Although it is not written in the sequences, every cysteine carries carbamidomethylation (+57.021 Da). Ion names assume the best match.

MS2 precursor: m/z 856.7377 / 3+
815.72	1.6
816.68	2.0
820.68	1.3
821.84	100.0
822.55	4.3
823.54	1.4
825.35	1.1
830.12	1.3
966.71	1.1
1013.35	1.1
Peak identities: -
Proposed peptides: unassigned
Neutral mass: 2567.191 Da

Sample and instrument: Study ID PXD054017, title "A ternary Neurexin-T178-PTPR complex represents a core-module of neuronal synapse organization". Organisms in this study: Mus musculus and Rattus norvegicus. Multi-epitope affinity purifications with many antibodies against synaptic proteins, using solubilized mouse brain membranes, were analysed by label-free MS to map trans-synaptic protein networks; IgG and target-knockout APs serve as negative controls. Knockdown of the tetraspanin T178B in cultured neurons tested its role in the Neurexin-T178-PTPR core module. Sample conditions: material: brain membrane fraction; treatment: affinity purification with anti-TAFA2; method: Orbitrap Elite, CID top10. For digestion, trypsin was used. Tandem mass spectra were obtained by CID. Fragment tolerance: 0.5 m/z.